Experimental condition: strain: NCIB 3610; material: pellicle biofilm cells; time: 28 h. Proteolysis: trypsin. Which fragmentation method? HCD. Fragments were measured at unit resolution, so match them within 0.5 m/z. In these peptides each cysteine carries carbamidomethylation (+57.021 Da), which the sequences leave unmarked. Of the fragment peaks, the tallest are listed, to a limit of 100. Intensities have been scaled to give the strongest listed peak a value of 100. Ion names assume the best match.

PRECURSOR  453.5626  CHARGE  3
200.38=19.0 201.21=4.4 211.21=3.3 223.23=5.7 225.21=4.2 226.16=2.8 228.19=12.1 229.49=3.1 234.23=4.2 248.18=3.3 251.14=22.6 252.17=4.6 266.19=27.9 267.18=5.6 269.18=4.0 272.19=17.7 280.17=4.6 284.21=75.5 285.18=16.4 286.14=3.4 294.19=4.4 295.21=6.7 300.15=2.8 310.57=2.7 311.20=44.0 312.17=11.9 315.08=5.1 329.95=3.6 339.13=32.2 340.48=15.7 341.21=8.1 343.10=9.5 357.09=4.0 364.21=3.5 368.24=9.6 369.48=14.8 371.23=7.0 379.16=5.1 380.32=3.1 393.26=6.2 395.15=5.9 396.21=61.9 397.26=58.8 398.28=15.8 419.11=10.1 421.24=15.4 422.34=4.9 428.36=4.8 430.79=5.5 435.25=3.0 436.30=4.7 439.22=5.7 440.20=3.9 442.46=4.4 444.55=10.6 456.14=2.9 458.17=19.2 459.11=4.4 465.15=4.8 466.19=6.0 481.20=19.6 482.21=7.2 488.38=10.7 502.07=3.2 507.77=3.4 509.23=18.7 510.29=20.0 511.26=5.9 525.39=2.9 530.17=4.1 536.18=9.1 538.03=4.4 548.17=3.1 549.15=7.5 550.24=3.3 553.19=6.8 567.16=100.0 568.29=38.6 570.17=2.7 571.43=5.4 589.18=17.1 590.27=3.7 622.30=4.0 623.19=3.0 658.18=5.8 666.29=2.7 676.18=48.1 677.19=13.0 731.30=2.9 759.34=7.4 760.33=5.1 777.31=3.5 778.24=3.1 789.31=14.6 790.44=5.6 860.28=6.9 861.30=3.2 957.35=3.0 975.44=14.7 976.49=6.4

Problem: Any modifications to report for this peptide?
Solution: No, none.

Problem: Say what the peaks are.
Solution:
228.19 → b2
266.19 → y2-H2O
284.21 → y2
339.13 → y6 2+
371.23 → y3
395.15 → y7 2+
458.17 → y4
459.11 → y4 isotope
481.20 → b5-H2O
488.38 → y9 2+
570.17 → b6
589.18 → y5
590.27 → y5 isotope
676.18 → y6
677.19 → y6 isotope
789.31 → y7
790.44 → y7 isotope
860.28 → y8
861.30 → y8 isotope
975.44 → y9
976.49 → y9 isotope

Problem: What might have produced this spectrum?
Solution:
1. NLGVDALSMSSHK (near certain)

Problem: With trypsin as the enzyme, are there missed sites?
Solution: Zero missed sites.

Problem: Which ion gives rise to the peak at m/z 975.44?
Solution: Ion y9 is the peak at m/z 975.44: the last 9 residues (DALSMSSHK), charge 1+.

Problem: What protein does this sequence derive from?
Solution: Putative cysteine desulfurase NifS (nifS, P38033), residues 188 to 200.

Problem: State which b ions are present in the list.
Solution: b2 and b6.